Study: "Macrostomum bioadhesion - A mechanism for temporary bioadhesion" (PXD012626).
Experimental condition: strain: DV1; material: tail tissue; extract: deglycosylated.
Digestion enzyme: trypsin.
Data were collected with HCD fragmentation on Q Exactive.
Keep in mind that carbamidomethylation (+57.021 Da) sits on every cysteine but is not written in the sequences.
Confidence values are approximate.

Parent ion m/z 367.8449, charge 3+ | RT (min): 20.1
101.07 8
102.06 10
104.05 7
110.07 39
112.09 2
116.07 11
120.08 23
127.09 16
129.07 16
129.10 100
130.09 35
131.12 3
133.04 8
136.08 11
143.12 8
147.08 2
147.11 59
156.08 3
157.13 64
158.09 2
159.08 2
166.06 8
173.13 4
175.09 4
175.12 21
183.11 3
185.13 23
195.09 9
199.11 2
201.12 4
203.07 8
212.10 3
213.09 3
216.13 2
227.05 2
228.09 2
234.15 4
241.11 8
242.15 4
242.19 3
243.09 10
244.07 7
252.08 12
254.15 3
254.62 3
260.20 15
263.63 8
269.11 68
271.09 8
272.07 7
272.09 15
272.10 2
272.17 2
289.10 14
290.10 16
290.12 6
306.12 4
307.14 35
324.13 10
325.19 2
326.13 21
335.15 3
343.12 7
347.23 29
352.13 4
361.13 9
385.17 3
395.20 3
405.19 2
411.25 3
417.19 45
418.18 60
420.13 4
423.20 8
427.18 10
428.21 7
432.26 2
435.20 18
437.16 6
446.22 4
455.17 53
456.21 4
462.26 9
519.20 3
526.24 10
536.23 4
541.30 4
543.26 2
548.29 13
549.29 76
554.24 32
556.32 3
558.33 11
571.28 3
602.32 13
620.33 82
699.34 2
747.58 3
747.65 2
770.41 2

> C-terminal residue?
Lysine, symbol K.

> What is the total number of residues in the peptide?
9 residues in total.

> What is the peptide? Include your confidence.
#1 MHGEVLQCK - 99%

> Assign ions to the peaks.
y1-H2O = 129.10, b2 = 269.11, y3-NH3 = 418.18, y1 = 147.11, b4 = 455.17, y3-H2O = 417.19, immonium H = 110.07, y2 = 307.14, y1-NH3 = 130.09, b5 = 554.24, b3 = 326.13, y3 = 435.20, y4 = 548.29, a4 = 427.18, internal-HGE = 324.13, a5 = 526.24, immonium E = 102.06, immonium C(cam) = 133.04, immonium Q = 101.07, internal-HGEV = 423.20, a2 = 241.11, immonium M = 104.05, b4-H2O = 437.16, y2-NH3 = 290.12, b5-H2O = 536.23, internal-HGE-H2O = 306.12, b4^2 = 228.09

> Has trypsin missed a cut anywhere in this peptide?
There are none.

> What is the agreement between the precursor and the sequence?
The computed m/z is 367.8442; the error is therefore +2.0 ppm.